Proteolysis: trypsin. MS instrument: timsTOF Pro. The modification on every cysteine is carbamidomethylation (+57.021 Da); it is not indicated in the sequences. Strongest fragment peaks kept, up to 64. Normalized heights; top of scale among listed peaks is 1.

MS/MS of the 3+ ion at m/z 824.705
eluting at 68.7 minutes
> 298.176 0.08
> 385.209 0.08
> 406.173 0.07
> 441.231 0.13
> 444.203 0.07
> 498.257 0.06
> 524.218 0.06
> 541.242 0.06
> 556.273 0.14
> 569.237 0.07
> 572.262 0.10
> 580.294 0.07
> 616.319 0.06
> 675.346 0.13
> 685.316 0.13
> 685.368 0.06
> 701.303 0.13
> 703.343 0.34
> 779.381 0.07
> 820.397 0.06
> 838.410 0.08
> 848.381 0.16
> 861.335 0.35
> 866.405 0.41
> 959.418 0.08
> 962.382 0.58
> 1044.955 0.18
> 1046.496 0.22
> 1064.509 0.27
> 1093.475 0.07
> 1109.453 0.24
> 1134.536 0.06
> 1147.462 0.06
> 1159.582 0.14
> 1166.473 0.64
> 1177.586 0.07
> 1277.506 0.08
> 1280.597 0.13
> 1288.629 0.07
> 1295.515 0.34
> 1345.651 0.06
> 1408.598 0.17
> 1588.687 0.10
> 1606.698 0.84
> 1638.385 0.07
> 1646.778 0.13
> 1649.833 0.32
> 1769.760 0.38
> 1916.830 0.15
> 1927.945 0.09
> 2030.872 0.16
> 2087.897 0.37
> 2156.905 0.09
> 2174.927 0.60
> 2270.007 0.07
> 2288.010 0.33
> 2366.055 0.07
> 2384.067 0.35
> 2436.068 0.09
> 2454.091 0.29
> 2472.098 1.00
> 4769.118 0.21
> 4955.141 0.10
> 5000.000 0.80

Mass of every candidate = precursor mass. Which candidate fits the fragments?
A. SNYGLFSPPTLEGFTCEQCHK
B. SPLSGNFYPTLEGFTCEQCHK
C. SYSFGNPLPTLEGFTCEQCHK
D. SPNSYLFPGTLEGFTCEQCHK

Candidate B: SPLSGNFYPTLEGFTCEQCHK.

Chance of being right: 99%
Fragment ions: 298.176 is b_3 | 385.209 is b_4 | 406.173 is internal SGNF | 441.231 is internal PTLE | 444.203 is y_3 | 498.257 is internal PTLEG | 556.273 is b_6 | 572.262 is y_4 | 675.346 is a_7 | 701.303 is y_5 | 703.343 is b_7 | 838.410 is a_8 | 861.335 is y_6 | 866.405 is b_8 | 962.382 is y_7 | 1046.496 is b_10-18 | 1064.509 is b_10 | 1109.453 is y_8 | 1159.582 is b_11-18 | 1166.473 is y_9 | 1177.586 is b_11 | 1277.506 is y_10-18 | 1288.629 is b_12-18 | 1295.515 is y_10 | 1345.651 is b_13-18 | 1408.598 is y_11 | 1588.687 is y_13-18 | 1606.698 is y_13 | 1769.760 is y_14 | 1916.830 is y_15 | 2030.872 is y_16 | 2087.897 is y_17 | 2156.905 is y_18-18 | 2174.927 is y_18 | 2270.007 is y_19-18 | 2288.010 is y_19 | 2472.098 is p